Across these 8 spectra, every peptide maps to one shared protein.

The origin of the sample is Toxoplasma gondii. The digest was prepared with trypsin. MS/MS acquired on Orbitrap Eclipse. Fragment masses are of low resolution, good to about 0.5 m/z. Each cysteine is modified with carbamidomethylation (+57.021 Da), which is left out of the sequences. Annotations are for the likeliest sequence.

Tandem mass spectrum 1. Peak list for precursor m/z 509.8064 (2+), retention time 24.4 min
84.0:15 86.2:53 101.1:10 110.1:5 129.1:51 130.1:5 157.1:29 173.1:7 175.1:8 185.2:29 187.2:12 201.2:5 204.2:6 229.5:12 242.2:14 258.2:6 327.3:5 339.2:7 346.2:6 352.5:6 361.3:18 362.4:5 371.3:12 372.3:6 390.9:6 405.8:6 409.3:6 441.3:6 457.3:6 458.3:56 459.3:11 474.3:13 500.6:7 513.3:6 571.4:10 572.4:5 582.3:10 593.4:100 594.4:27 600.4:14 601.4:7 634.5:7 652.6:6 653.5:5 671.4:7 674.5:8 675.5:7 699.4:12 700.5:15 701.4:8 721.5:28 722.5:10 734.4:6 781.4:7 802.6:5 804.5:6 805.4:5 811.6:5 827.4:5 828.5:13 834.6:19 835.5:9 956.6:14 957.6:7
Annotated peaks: y1 at 175.1; y5 at 593.4; y6 at 721.5; y6++ at 361.3; y7 at 834.6; y8++ at 474.3; b2 at 185.2; b8-NH3 at 827.4; a2 or y1-H2O at 157.1; imm L/I at 86.2; y5 iso1 at 594.4; y6 iso1 at 722.5; y7 iso1 at 835.5
Best candidate: ALIKPSSFR, confident, 99%

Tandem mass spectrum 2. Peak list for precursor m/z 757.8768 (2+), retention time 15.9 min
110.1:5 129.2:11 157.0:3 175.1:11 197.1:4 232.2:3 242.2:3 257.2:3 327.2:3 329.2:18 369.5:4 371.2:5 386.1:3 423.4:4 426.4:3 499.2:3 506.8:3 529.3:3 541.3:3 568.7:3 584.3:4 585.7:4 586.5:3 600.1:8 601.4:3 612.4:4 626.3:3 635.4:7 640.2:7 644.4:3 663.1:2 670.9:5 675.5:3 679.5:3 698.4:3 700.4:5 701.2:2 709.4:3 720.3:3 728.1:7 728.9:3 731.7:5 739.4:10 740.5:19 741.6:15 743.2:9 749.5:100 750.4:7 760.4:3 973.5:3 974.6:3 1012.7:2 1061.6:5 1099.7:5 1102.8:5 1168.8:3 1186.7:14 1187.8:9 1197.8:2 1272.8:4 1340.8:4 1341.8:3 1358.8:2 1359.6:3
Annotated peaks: y1 at 175.1; y9 at 1012.7; y10 at 1099.7; y11 at 1186.7; y13 at 1358.8; b3 at 329.2; b10 at 1061.6; y11-H2O at 1168.8; b2-NH3 at 197.1; a1 at 129.2; b11++ or b6 at 600.1; imm H at 110.1; y11 iso1 at 1187.8
Best candidate: RGDSSPLQGYHAAR, confident, 99%

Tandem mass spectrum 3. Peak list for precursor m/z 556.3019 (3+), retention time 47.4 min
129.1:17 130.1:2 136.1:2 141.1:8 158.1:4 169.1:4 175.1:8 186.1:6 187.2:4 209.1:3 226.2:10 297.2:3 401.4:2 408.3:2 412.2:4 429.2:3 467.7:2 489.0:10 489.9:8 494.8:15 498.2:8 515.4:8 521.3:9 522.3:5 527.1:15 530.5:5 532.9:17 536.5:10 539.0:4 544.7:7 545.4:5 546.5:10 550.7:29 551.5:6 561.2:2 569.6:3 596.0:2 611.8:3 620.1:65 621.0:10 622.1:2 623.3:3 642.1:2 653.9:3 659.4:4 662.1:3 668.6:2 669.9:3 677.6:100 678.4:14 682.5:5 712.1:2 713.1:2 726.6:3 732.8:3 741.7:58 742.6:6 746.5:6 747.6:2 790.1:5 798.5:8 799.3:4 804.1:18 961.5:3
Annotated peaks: y1 at 175.1; y3 at 401.4; y4 at 530.5; y5 at 659.4; y6++ at 408.3; y8++ at 546.5; y9++ at 620.1; y10++ at 677.6; y11++ at 741.7; y11+++ at 494.8; y12++ at 798.5; y12+++ at 532.9; b2 at 186.1; b4 at 429.2; b2-NH3 at 169.1; b3-NH3 at 297.2; precursor-H2O+++ at 550.7; imm Y at 136.1
Best candidate: ANKDFLYREELLR, confident, 99%

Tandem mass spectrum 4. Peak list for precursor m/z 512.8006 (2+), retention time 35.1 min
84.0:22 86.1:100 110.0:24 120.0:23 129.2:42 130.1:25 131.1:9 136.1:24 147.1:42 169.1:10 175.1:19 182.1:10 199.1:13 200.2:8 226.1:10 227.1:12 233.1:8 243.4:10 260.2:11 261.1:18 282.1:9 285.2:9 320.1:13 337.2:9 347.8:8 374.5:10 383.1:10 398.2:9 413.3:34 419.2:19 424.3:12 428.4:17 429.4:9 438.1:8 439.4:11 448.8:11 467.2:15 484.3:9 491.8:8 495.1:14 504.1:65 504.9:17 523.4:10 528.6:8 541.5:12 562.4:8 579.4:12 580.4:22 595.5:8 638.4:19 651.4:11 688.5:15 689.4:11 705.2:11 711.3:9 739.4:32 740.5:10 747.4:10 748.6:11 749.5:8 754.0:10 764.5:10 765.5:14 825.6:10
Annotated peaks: y1 at 147.1; y2 at 260.2; y4 at 428.4; y5 at 541.5; y6 at 688.5; y7 at 825.6; y7++ at 413.3; y8++ at 448.8; b2 at 200.2; b3 at 337.2; b4 at 484.3; b6++ at 347.8; b7 at 765.5; y1-H2O at 129.2; b2-H2O at 182.1; b3-NH3 at 320.1; b5-H2O at 579.4; b5-NH3 at 580.4; b7-H2O at 747.4; precursor-H2O++ at 504.1; imm L/I at 86.1; imm H at 110.0; imm F at 120.0
Best candidate: QAHFLPALK, confident, 99%

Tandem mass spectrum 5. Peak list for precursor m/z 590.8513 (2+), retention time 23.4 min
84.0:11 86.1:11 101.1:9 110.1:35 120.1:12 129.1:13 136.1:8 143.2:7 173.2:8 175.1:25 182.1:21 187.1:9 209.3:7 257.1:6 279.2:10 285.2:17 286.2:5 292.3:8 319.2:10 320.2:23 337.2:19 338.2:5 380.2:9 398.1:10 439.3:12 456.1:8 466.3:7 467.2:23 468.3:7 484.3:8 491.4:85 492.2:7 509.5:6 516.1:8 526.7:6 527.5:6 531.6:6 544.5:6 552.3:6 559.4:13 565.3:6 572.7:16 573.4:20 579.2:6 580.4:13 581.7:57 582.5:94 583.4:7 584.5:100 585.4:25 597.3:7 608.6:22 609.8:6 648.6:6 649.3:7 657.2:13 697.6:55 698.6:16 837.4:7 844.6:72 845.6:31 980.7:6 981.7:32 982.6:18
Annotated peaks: y1 at 175.1; y5 at 584.5; y6 at 697.6; y7 at 844.6; y8 at 981.7; y8++ at 491.4; b3 at 337.2; b4 at 484.3; b5 at 597.3; y2-H2O at 285.2; b2-H2O at 182.1; b3-H2O at 319.2; b3-NH3 at 320.2; b4-H2O at 466.3; b4-NH3 at 467.2; b5-NH3 at 580.4; a1 at 101.1; precursor-H2O++ at 581.7; imm L/I at 86.1; imm H at 110.1; imm F at 120.1; b4-NH3 iso1 at 468.3; y5 iso1 at 585.4; y6 iso1 at 698.6; y7 iso1 at 845.6; y8 iso1 at 982.6
Best candidate: QAHFLPALKR, confident, 99%

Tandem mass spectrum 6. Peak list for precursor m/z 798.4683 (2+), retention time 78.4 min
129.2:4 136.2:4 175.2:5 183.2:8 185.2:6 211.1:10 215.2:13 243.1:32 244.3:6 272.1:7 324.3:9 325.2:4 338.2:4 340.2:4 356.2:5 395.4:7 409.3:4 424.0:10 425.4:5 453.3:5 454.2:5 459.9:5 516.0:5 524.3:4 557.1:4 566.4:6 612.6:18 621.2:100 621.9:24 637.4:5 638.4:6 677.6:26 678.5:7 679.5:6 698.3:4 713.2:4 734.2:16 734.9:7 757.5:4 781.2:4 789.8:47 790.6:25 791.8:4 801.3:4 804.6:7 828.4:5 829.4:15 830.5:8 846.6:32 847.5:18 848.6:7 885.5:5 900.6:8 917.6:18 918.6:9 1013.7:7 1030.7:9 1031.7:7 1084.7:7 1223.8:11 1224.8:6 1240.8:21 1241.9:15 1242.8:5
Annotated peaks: y1 at 175.2; y7 at 846.6; y7++ at 424.0; y8 at 917.6; y9 at 1030.7; y9++ at 516.0; y11 at 1240.8; y11++ at 621.2; y12++ at 677.6; y13++ at 734.2; b2 at 243.1; b3 at 356.2; b4 at 453.3; b5 at 566.4; b6 at 679.5; y8-NH3 at 900.6; y9-NH3 at 1013.7; y11-NH3 at 1223.8; b3-H2O at 338.2; a2 at 215.2; a4 at 425.4; precursor-H2O++ at 789.8; y8 iso1 at 918.6; y9 iso1 at 1031.7; y11-NH3 iso1 at 1224.8; y11 iso1 at 1241.9
Best candidate: ELLPLLAPSFSRPR, confident, 99%

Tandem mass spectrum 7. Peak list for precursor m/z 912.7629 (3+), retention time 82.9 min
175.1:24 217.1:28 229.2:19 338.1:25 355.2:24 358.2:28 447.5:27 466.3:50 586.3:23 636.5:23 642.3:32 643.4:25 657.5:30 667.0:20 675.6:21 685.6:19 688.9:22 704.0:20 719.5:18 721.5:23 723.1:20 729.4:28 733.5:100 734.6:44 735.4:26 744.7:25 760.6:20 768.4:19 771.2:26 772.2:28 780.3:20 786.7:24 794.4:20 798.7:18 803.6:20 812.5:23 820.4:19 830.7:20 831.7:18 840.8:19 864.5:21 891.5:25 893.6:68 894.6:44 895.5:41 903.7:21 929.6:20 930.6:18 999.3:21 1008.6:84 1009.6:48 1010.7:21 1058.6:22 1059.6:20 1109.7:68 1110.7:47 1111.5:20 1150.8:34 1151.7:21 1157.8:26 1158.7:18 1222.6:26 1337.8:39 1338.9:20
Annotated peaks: y1 at 175.1; y2 at 338.1; y3 at 466.3; y5 at 636.5; y6 at 733.5; y7 at 893.6; y7++ at 447.5; y8 at 1008.6; y9 at 1109.7; y10 at 1222.6; y11 at 1337.8; b2 at 217.1; b6 at 642.3; b7 at 729.4; b9 at 929.6; b10 at 1058.6; b11 at 1157.8; b8-H2O at 812.5; y6 iso1 at 734.6; y7 iso1 at 894.6; y8 iso1 at 1009.6; y9 iso1 at 1110.7; b11 iso1 at 1158.7; y11 iso1 at 1338.9
Best candidate: TDAPQESTVEVELDLTDCPAVQYR, confident, 99%

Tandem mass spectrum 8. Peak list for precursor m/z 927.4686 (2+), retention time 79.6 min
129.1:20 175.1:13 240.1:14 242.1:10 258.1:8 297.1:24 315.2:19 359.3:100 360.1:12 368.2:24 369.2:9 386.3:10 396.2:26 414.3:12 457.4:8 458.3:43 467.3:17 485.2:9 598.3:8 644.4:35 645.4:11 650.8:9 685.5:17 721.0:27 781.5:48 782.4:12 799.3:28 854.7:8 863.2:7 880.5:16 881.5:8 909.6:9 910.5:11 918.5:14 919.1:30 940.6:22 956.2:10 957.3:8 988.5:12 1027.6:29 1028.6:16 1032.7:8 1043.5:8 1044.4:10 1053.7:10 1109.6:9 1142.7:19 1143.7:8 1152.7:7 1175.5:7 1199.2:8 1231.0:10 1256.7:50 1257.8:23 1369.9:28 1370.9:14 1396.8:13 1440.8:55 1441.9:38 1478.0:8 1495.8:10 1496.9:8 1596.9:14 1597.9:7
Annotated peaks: y1 at 175.1; y3 at 359.3; y4 at 458.3; y5 at 644.4; y6 at 781.5; y7 at 880.5; y8 at 1027.6; y9 at 1142.7; y10 at 1256.7; y11 at 1369.9; y11++ at 685.5; y12 at 1440.8; y12++ at 721.0; y14 at 1596.9; y15++ at 863.2; b2 at 258.1; b3 at 315.2; b4 at 414.3; b5 at 485.2; b6 at 598.3; b12 at 1396.8; b13 at 1495.8; b2-H2O at 240.1; b3-H2O at 297.1; b4-H2O at 396.2; b5-H2O at 467.3; a4 at 386.3; precursor-H2O++ at 918.5; y3 iso1 at 360.1; y5 iso1 at 645.4; y6 iso1 at 782.4; y7 iso1 at 881.5; y8 iso1 at 1028.6; y9 iso1 at 1143.7; y10 iso1 at 1257.8; y11 iso1 at 1370.9; y12 iso1 at 1441.9; b13 iso1 at 1496.9; y14 iso1 at 1597.9
Best candidate: EQGVALNDFVHWVPSR, confident, 99%

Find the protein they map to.
NADPH--hemoprotein reductase (TGME49_219630, S8G8K4).

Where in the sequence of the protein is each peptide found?
QAHFLPALK (243-251), QAHFLPALKR (243-252), RGDSSPLQGYHAAR (307-320), TDAPQESTVEVELDLTDCPAVQYR (473-496), EQGVALNDFVHWVPSR (523-538), ELLPLLAPSFSRPR (634-647), ALIKPSSFR (774-782), ANKDFLYREELLR (829-841).

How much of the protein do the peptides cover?
Coverage: 100 of 949 residues, 11%.